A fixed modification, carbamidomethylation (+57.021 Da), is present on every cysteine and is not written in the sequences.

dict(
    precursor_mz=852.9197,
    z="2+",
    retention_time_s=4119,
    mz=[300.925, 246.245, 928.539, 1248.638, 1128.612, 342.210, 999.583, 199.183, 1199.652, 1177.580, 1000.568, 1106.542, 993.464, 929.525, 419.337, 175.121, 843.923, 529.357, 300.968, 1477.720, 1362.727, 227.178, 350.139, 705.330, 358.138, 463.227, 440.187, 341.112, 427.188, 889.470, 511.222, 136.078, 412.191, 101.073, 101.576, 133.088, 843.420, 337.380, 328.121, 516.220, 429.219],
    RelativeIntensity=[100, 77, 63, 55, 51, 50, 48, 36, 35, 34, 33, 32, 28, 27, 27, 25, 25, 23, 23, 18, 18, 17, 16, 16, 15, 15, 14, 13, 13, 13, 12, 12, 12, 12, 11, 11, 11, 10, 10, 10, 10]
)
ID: QDNVAALMTYFFER
Reliability: 90%
Modified residues: none | Precursor error: +15.9 ppm | Cleavages seen: 7 of 13 | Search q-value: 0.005 | From protein: DNA mismatch repair protein MutS (mutS, A0A1D2LYB1) | Location: 312-325 | Order not fixed by the main ion series: Q1-N3, T9-E13
Fragment annotation:
101.073  a1
136.078  imm(Y)
175.121  y1
341.112  b3-NH3
358.138  b3
440.187  b4-NH3
511.222  b5-NH3
843.420  b8
843.923  prec-H2O^2
993.464  y7
1106.542  y8
1177.580  y9
1248.638  y10

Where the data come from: Experimental condition: material: bacterial cells; medium: meat simulation medium; time: exponential growth phase. Digestion protease: trypsin. Acquisition: HCD on Q Exactive HF-X.